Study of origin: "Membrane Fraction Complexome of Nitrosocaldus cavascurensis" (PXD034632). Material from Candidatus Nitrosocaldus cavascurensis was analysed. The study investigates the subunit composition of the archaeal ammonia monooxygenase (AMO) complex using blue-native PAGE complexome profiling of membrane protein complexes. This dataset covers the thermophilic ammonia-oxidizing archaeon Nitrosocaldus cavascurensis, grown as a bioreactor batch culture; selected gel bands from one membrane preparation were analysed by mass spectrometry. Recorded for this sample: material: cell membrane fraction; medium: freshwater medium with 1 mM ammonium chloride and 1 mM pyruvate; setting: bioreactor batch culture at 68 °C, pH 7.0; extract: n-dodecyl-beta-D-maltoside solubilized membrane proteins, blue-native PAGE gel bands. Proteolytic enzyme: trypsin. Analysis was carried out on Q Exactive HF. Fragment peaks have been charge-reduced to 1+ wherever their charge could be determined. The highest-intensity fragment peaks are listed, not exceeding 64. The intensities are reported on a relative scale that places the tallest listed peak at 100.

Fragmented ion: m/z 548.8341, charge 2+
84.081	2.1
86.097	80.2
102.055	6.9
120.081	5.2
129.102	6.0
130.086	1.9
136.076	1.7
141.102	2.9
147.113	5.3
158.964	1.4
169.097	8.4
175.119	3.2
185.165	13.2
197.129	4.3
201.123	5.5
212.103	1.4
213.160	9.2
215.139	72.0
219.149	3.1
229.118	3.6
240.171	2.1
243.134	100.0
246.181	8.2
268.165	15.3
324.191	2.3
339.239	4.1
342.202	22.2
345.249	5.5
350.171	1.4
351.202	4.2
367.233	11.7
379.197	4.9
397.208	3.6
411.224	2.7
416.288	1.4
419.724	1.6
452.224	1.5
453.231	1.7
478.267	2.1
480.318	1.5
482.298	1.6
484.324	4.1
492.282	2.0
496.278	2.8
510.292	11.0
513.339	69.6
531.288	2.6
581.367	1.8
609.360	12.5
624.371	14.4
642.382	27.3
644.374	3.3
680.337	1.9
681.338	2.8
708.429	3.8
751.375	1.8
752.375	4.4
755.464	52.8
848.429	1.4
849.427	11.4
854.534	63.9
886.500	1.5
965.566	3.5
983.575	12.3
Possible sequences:
- LEVLEPAVVK, probability 99%
Modified residues: none
Chemical formula: C51H89N11O15
Calculated monoisotopic mass: 1095.6540 Da
Mass error: -0.3 ppm
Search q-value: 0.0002
Source protein: Thermosome subunit (ths, A0A2K5ANY4)
Residues: 497-506
Species: Candidatus Nitrosocaldus
Fragment annotation:
imm(K-NH3)	84.081
imm(L/I)	86.097
imm(E)	102.055
y1-H2O	129.102
y1-NH3	130.086
int PA-CO	141.102
y1	147.113
int PA	169.097
int VL-CO	185.165
int EV-CO	201.123
int VL	213.160
a2	215.139
int EV	229.118
b2	243.134
y2	246.181
int PAV	268.165
b3-H2O	324.191
b3	342.202
y3	345.249
int PAVV	367.233
int EPAV	397.208
int LEPA	411.224
y4	416.288
y5	513.339
y6-H2O	624.371
y6	642.382
y7	755.464
y8	854.534
y9-H2O	965.566
y9	983.575